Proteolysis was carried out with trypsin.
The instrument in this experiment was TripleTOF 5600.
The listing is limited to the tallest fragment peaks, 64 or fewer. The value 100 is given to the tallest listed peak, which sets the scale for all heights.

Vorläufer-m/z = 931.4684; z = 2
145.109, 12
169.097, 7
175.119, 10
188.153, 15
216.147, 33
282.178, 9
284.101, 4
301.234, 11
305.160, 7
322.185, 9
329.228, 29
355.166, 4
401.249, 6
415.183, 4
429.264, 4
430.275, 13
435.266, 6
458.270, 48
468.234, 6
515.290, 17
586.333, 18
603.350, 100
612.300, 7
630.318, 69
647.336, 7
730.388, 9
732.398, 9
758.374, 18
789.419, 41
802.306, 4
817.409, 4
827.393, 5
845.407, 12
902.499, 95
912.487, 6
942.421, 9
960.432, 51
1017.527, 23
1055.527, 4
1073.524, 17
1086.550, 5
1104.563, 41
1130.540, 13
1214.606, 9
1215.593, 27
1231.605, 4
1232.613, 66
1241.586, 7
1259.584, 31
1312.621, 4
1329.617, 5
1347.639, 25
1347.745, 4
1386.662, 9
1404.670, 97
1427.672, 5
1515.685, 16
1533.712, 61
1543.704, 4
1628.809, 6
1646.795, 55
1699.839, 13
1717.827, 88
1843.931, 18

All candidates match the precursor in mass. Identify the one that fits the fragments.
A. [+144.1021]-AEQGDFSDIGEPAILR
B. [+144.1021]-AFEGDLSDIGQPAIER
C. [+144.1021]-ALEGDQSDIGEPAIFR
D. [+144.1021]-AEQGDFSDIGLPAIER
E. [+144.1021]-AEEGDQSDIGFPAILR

The answer is C.

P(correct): 99%
Annotation:
175.119 → y1
322.185 → y2
435.266 → y3
603.350 → y5
732.398 → y6
789.419 → y7
902.499 → y8
1017.527 → y9
1104.563 → y10
1232.613 → y11
1347.639 → y12
1404.670 → y13
1533.712 → y14
1646.795 → y15
216.147 → b1
329.228 → b2
458.270 → b3
515.290 → b4
630.318 → b5
758.374 → b6
845.407 → b7
960.432 → b8
1073.524 → b9
1130.540 → b10
1259.584 → b11
1427.672 → b13
305.160 → y2-NH3
586.333 → y5-NH3
1086.550 → y10-H2O
1214.606 → y11-H2O
1215.593 → y11-NH3
1329.617 → y12-H2O
1386.662 → y13-H2O
1515.685 → y14-H2O
612.300 → b5-H2O
827.393 → b7-H2O
942.421 → b8-H2O
1241.586 → b11-H2O
188.153 → a1
301.234 → a2
430.275 → a3
817.409 → a7
169.097 → internal PA
282.178 → internal PAI
415.183 → internal LEGD
145.109 → whole tag